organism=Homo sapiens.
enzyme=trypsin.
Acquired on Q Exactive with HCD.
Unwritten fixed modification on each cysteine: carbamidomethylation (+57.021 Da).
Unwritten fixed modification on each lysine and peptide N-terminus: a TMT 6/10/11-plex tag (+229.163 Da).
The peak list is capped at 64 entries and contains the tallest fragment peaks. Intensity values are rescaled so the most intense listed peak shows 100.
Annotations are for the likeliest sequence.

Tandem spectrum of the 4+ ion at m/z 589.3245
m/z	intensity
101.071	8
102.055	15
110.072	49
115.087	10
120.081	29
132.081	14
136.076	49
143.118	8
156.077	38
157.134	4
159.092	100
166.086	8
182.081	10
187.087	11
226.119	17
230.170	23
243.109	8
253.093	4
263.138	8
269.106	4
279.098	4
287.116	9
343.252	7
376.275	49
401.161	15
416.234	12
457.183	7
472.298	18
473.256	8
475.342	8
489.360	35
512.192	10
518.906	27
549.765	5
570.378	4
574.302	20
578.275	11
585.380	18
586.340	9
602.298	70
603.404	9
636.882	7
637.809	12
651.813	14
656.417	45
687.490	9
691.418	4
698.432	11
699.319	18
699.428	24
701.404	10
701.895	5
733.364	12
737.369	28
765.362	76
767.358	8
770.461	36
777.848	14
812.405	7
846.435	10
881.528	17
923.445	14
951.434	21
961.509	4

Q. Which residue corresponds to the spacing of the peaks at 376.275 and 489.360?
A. That is a gap of 113.085, so it matches leucine or isoleucine (L/I) (residue mass 113.084).

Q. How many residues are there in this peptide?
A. Residues: 17.

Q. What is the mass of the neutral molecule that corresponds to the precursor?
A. 2353.269 Da, which is the difference m/z − 1.00728 multiplied by 4.

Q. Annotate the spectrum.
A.
| m/z | ion |
|---|---|
| 102.055 | Imm-E |
| 110.072 | Imm-H |
| 120.081 | Imm-F |
| 230.170 | tag ion |
| 376.275 | y1 |
| 457.183 | int HDGF |
| 489.360 | y2 |
| 518.906 | b12+++ |
| 549.765 | b8++ |
| 578.275 | b9++ |
| 651.813 | b10++ |
| 687.490 | y4 |
| 733.364 | b5 |
| 777.848 | b12++ |
| 846.435 | b6 |

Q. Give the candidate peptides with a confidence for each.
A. EDGTTLHDGFHDLVVLK
Probability: 0.99
Also possible: -

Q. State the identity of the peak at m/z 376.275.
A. m/z 376.275 represents y1, namely the last residue (K), charge 1+.

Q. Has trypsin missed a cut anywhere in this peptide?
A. Missed sites: 0.

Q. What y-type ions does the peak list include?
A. y1, y2 and y4.

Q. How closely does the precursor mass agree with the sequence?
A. The computed m/z is 589.3244; the error is therefore +0.2 ppm.